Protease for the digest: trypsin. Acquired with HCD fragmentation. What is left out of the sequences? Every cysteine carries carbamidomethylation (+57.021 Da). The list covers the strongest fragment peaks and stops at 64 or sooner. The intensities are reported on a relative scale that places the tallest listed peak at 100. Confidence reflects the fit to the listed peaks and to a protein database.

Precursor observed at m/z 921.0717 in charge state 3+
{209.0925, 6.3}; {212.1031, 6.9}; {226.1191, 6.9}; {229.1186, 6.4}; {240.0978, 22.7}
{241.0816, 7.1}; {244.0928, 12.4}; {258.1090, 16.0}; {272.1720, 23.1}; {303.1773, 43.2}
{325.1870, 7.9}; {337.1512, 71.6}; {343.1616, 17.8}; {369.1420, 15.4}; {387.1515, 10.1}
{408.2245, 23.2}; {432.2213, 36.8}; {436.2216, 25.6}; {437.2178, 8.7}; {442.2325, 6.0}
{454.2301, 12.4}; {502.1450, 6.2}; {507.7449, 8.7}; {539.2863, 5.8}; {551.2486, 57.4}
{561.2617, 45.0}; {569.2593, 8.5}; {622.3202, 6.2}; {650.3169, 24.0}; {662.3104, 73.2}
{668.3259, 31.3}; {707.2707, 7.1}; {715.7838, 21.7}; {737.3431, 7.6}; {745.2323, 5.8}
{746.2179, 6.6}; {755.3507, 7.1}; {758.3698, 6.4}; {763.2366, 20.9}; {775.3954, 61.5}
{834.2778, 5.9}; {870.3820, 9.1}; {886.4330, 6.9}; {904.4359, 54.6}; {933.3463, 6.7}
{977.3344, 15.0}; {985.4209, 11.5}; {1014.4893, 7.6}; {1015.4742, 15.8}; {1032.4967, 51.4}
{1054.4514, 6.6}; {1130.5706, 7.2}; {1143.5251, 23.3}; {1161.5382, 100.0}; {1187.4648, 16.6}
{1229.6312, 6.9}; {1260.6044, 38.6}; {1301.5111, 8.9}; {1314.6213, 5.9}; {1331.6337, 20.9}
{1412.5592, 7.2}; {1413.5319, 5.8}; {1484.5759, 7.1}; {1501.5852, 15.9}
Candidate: EPQVDVSDDSDNEAVEQELTEEQR - very high, 98%
Molecular formula: C110H173N31O52 | Matched intensity: 84% | Cleavages seen: 18 of 23 | Order taken from the database: E1-V4, S10-D11, Q23-R24
Ions assigned:
209.0925	b2-H2O
226.1191	PQ internal
229.1186	VE internal
240.0978	EQ-H2O internal
244.0928	NE internal
258.1090	EQ internal
303.1773	y2
325.1870	PQV internal
337.1512	b3-H2O
343.1616	QVD internal
369.1420	EQE-H2O internal
387.1515	EQE internal
432.2213	y3
436.2216	b4-H2O
442.2325	QVDV internal
454.2301	b4
507.7449	y8-H2O 2+
551.2486	b5-H2O
561.2617	y4
569.2593	b5
650.3169	b6-H2O
662.3104	y5
668.3259	b6
737.3431	b7-H2O
755.3507	b7
758.3698	y6-NH3
775.3954	y6
870.3820	b8
886.4330	y7-H2O
904.4359	y7
985.4209	b9
1014.4893	y8-H2O
1015.4742	y8-NH3
1032.4967	y8
1143.5251	y9-H2O
1161.5382	y9
1187.4648	b11
1260.6044	y10
1301.5111	b12
1314.6213	y11-NH3
1331.6337	y11
1412.5592	b13-H2O
1413.5319	b13-NH3
1484.5759	b14-NH3
1501.5852	b14